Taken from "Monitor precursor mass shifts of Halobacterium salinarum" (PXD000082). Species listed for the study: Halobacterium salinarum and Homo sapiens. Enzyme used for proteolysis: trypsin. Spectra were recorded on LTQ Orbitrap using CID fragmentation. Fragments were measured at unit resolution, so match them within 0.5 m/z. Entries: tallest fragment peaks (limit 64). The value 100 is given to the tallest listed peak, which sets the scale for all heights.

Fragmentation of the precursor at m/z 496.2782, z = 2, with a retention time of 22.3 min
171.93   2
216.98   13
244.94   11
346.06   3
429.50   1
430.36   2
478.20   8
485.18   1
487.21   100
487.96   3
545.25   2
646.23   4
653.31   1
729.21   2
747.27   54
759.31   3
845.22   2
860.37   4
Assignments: 545.25 (y5), 646.23 (y6), 747.27 (y7), 860.37 (y8), 244.94 (b2), 346.06 (b3), 845.22 (b8), 729.21 (y7-H2O), 216.98 (a2), 487.21 (prec-H2O(2+))
Interpretation: MLTTDVALK 99%
Modifications: none; Formula: C43H78N10O14S; Theoretical neutral mass: 990.5420 Da; Bond coverage: 5 of 8; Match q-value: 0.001; From protein: Catalase-peroxidase (katG, O73955); Protein positions: 357-365; Taxon: Halobacterium salinarum; Specificity: one end was not made by the enzyme